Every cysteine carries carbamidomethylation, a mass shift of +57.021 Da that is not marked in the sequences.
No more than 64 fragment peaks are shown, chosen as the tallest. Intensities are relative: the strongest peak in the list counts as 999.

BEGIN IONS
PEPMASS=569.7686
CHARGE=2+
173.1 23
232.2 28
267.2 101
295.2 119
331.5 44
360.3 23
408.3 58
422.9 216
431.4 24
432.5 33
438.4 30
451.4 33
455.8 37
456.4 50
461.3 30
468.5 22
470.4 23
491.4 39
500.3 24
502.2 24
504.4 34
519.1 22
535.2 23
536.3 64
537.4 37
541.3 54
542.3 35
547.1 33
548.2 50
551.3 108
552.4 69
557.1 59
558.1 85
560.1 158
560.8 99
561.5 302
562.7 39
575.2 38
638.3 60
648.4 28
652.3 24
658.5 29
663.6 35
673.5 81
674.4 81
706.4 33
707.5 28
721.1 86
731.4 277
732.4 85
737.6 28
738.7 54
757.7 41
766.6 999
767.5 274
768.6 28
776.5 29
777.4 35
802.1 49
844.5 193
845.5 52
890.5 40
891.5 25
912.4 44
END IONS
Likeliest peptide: MYIGVNNDGR
Chance of being right: 0.99
Error: -0.9 ppm | Share of listed intensity explained: 30% | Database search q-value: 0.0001 | Measured neutral mass: 1137.523 Da | Order not shown by the fragments: M1-Y2, N7-D8, G9-R10
Identified fragments: 731.4 y7 | 422.9 y8^2 | 844.5 y8 | 295.2 b2 | 267.2 a2 | 560.8 precursor-H2O^2 | 732.4 y7+i | 674.4 y6 | 536.3 a5 | 408.3 b3 | 845.5 y8+i | 890.5 b8-NH3 | 575.2 y5 | 461.3 y4 | 232.2 y2 | 891.5 b8-NH3+i

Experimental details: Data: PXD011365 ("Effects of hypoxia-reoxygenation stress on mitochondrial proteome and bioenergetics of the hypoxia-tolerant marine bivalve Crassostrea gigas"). This one is from Magallana gigas. The sample: material: gill mitochondria; extract: phosphoprotein-enriched mitochondrial proteins. The proteins were cleaved with trypsin. Fragment tolerance: 0.5 m/z.